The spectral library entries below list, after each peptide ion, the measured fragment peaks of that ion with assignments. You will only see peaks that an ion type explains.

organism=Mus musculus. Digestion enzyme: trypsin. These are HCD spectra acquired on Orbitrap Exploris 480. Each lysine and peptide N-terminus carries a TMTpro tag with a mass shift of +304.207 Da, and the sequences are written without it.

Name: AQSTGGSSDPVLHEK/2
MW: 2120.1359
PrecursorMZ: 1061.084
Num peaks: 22
197.130 6 internal PV
305.216 22 cleaved tag
348.259 12 a1+
376.254 34 b1+
451.323 45 y1+
504.313 30 b2+
580.367 59 y2+
591.346 18 b3+
664.399 7 a4+
674.385 10 b4-H2O+
692.396 12 b4+
717.427 67 y3+
749.416 7 b5+
806.436 8 b6+
830.511 32 y4+
893.472 8 b7+
980.508 7 b8+
1026.635 100 y6+
1095.532 79 b9+
1291.657 14 b11+
1404.744 7 b12+
1429.774 8 y11+
Match confidence: very strong

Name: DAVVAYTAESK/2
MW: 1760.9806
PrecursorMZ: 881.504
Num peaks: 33
305.215 15 cleaved tag
420.244 51 b1+
451.323 26 y1+
463.287 9 a2+
491.282 67 b2+
538.356 43 y2+
562.355 25 a3+
590.351 100 b3+
649.389 3 y3-H2O+
661.424 9 a4+
667.399 23 y3+
689.420 88 b4+
732.463 3 a5+
738.437 31 y4+
760.458 75 b5+
821.475 4 y5-H2O+
839.485 41 y5+
872.500 6 precursor-H2O++
895.527 8 a6+
923.523 32 b6+
1002.550 30 y6+
1006.561 8 b7-H2O+
1024.571 15 b7+
1055.576 4 y7-H2O+
1073.588 44 y7+
1077.596 7 b8-H2O+
1095.609 8 b8+
1172.656 23 y8+
1224.650 13 b9+
1271.724 4 y9+
1311.685 3 b10+
1312.685 3 b10+ isotope
1342.763 9 y10+
Match confidence: very strong

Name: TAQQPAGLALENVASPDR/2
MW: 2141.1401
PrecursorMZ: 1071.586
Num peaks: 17
175.120 64 y1+
305.216 30 cleaved tag
406.265 35 b1+
477.304 24 b2+
605.362 39 b3+
705.427 19 a4+
733.423 58 b4+
758.386 16 y7+
887.431 11 y8+
1000.517 12 y9+
1063.076 22 precursor-NH3++
1241.661 13 y12+
1409.748 100 y14+
1537.818 13 y15+
1665.875 14 y16+
1736.910 15 y17+
1737.905 18 y17+ isotope
Match confidence: very strong